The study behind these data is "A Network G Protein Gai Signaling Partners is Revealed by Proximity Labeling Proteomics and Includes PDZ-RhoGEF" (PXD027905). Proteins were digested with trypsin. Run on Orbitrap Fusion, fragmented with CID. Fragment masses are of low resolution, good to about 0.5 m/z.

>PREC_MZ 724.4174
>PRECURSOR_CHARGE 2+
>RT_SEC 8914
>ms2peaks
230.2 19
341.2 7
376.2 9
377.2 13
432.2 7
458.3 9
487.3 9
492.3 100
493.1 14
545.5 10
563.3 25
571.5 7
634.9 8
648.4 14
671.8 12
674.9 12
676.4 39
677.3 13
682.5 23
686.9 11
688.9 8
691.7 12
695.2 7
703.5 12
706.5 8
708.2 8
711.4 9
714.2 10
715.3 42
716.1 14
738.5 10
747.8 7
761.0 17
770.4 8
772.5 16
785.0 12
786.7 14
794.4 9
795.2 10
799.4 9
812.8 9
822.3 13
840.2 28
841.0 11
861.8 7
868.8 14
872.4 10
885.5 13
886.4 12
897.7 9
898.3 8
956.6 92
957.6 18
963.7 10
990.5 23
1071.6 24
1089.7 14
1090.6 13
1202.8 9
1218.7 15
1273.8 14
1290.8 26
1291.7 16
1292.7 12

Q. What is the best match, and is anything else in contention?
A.
1. (+229.16)-FDALWQVLAR (confident)

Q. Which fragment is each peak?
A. 458.3 y4+, 772.5 y6+, 885.5 y7+, 956.6 y8+, 1071.6 y9+, 377.2 b1+, 492.3 b2+, 563.3 b3+, 676.4 b4+, 990.5 b6+, 1089.7 b7+, 1202.8 b8+, 1273.8 b9+, 341.2 y3-H2O+, 648.4 a4+, 715.3 prec-H2O++, 677.3 b4+ 13C, 957.6 y8+ 13C, 1090.6 b7+ 13C

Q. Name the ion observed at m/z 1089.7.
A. m/z: 1089.7 | Ion: b7+ | Description: the first 7 residues (FDALWQV), charge 1+

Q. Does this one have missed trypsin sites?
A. None were missed.